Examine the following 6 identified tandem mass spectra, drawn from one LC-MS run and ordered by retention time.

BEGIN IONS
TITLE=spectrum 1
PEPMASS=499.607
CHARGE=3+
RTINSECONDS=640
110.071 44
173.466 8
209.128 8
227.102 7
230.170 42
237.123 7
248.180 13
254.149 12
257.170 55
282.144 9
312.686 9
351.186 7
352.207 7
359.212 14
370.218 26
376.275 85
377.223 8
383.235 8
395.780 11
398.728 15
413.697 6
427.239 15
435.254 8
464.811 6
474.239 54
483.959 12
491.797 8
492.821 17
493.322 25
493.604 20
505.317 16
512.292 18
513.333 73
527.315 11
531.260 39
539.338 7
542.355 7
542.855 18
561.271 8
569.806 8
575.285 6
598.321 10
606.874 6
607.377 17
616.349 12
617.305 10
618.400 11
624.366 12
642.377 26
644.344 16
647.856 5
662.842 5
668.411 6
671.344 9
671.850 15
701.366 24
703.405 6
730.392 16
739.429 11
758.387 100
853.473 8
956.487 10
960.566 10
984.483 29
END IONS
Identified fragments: 376.275 y1+, 513.333 y2+, 257.170 y2++, 642.377 y3+, 739.429 y4+, 370.218 y4++, 398.728 y5++, 853.473 y6+, 427.239 y6++, 512.292 y8++, 569.806 y9++, 359.212 b1+, 474.239 b2+, 531.260 b3+, 644.344 b4+, 701.366 b5+, 758.387 b6+, 984.483 b8+, 561.271 b9++, 624.366 y3-H2O+, 312.686 y3-H2O++, 616.349 a4+, 730.392 a6+, 956.487 a8+, 493.604 p-H2O+++, 227.102 int PE, 110.071 H immonium, 230.170 tag ion
Best hit: (tmt)-EN(deam)GLGGPEHK(tmt)
Assignment confidence: very strong

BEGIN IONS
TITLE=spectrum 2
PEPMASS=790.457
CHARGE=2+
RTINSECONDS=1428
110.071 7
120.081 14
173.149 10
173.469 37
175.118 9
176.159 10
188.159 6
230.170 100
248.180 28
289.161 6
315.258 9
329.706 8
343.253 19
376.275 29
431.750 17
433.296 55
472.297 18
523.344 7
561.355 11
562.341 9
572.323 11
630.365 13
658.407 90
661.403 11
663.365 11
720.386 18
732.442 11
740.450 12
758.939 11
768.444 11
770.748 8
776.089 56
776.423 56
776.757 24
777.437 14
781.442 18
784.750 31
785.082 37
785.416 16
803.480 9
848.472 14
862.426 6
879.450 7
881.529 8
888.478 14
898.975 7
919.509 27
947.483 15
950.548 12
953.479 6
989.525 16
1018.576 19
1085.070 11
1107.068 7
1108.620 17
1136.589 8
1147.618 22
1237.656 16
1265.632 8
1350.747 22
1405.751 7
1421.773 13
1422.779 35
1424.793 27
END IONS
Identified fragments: 376.275 y1+, 562.341 y2+, 661.403 y3+, 732.442 y4+, 803.480 y5+, 950.548 y6+, 1108.620 y8+, 1237.656 y9+, 343.253 b1+, 472.297 b2+, 630.365 b4+, 777.437 b5+, 848.472 b6+, 919.509 b7+, 1018.576 b8+, 315.258 a1+, 120.081 F immonium, 230.170 tag ion
Best hit: (tmt)-LEGTFAAVE(cam)K(tmt)
Assignment confidence: strong

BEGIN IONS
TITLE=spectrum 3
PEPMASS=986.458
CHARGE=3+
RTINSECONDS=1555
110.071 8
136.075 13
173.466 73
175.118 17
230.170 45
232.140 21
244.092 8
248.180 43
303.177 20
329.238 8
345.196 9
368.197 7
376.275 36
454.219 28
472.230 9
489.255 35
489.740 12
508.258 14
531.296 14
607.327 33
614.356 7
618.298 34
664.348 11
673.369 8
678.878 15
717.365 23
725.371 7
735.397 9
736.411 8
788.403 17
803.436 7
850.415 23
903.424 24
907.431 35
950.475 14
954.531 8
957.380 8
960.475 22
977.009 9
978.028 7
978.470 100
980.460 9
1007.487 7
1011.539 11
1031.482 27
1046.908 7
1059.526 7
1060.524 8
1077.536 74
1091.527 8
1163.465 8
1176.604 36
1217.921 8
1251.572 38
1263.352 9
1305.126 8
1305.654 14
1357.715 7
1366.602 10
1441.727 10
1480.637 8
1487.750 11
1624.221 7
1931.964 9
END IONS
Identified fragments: 175.118 y1+, 232.140 y2+, 303.177 y3+, 489.255 y4+, 618.298 y5+, 717.365 y6+, 788.403 y7+, 903.424 y8+, 1031.482 y9+, 1251.572 y11+, 1366.602 y12+, 1480.637 y14+, 345.196 b1+, 508.258 b2+, 607.327 b3+, 664.348 b4+, 850.415 b6+, 907.431 b7+, 978.470 b8+, 1077.536 b9+, 1176.604 b10+, 1305.654 b11+, 472.230 y4-NH3+, 1059.526 b9-H2O+, 950.475 a8+, 244.092 int QD, 136.075 Y immonium, 230.170 tag ion, 1060.524 b9-H2O+ isotope
Best hit: (tmt)-DYVGADGAVVEGNGGDGYQDAVEWAGR selected as M+1
Assignment confidence: strong
Other candidates: (tmt)-DYVGADGAVVEGN(deam)GGDGYQDAVEWAGR, very weak

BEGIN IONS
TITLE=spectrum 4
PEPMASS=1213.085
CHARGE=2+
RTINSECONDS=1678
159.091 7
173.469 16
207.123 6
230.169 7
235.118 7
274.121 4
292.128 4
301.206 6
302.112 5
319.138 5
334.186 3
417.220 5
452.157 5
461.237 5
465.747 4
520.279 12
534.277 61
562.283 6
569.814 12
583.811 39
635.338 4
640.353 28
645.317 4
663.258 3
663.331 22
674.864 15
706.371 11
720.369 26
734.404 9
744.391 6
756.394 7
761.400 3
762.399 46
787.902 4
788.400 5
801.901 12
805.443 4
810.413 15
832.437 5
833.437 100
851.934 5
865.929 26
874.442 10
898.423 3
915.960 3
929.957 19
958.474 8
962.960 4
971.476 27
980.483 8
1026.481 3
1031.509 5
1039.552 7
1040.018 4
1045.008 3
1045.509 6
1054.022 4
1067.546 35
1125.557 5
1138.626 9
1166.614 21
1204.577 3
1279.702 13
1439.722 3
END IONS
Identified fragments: 319.138 y2+, 301.206 b1+, 461.237 b2+, 562.283 b3+, 663.331 b4+, 762.399 b5+, 833.437 b6+, 1067.546 b8+, 1166.614 b9+, 583.811 b9++, 1279.702 b10+, 640.353 b10++, 1439.722 b11+, 720.369 b11++, 801.901 b12++, 865.929 b13++, 929.957 b14++, 980.483 b15++, 1054.022 b16++, 302.112 y2-NH3+, 645.317 b4-H2O+, 744.391 b5-H2O+, 971.476 b15-H2O++, 1045.008 b16-H2O++, 1045.509 b16-NH3++, 635.338 a4+, 734.404 a5+, 805.443 a6+, 1039.552 a8+, 1138.626 a9+, 1204.577 p-NH3++, 207.123 int PH-CO, 235.118 int PH, 274.121 int LC(cam), 292.128 int YQ, 334.186 int PHV, 452.157 int C(cam)YQ, 159.091 W immonium, 230.169 tag ion
Best hit: (tmt)-AC(cam)TTVAPHVLC(cam)YQQTFWN
Assignment confidence: very strong

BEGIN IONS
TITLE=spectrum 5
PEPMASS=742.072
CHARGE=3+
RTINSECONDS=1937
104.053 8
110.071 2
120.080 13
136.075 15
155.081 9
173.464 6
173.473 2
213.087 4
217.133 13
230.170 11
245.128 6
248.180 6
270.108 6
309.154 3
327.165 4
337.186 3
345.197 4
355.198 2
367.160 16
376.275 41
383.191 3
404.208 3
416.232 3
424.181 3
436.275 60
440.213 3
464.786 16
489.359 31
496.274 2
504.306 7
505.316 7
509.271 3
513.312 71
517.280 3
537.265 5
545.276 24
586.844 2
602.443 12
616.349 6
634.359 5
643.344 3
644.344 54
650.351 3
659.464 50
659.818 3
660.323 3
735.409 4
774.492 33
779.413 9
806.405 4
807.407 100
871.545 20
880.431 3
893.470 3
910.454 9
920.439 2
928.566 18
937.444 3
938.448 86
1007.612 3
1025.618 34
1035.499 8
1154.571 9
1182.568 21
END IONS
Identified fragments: 376.275 y1+, 489.359 y2+, 602.443 y3+, 659.464 y4+, 774.492 y5+, 871.545 y6+, 436.275 y6++, 928.566 y7+, 464.786 y7++, 1025.618 y8+, 513.312 y8++, 586.844 y9++, 345.197 b1+, 416.232 b2+, 545.276 b3+, 644.344 b4+, 807.407 b5+, 517.280 a3+, 616.349 a4+, 779.413 a5+, 155.081 int PG, 213.087 int PN(deam), 217.133 int PF-CO, 245.128 int PF, 270.108 int GPN(deam), 367.160 int PGPN(deam), 383.191 int PN(deam)GL, 424.181 int PGPN(deam)G, 496.274 int PN(deam)GLI, 537.265 int PGPN(deam)GL, 104.053 M immonium, 120.080 F immonium, 136.075 Y immonium, 230.170 tag ion
Best hit: (tmt)-DAEVYM(ox)PFPGPN(deam)GLIK(tmt) selected as M+1
Assignment confidence: strong

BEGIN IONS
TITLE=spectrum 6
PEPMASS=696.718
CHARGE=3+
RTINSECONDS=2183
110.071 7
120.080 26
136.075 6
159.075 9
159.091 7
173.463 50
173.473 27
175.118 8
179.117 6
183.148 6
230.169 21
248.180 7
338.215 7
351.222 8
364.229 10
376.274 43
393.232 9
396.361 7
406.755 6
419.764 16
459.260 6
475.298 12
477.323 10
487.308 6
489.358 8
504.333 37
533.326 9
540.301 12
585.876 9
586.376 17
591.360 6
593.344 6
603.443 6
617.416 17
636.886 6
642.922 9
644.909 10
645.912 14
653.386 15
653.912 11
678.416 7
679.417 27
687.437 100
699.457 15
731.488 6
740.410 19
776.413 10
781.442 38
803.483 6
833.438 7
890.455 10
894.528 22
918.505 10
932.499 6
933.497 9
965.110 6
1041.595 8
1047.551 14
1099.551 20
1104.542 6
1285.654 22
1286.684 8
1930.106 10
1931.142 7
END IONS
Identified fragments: 376.274 y1+, 504.333 y2+, 617.416 y3+, 803.483 y4+, 918.505 y5+, 1047.551 y6+, 393.232 b1+, 540.301 b2+, 653.386 b3+, 781.442 b4+, 894.528 b5+, 1041.595 b6+, 1285.654 b8+, 487.308 y2-NH3+, 120.080 F immonium, 136.075 Y immonium, 230.169 tag ion
Best hit: (tmt)-YFIQLFEDE(cam)LQK(tmt)
Assignment confidence: strong

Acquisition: Organism(s): Thermochaetoides thermophila. Sample conditions: strain: CGMCC 3.17990; material: mycelium; medium: CCM medium; time: 3 days growth; temperature: 30, 50 and 55 °C mixed in one TMT set; fraction: 1. The protease used was trypsin. The peptide ions were fragmented by HCD; the mass spectrometer was Q Exactive Plus.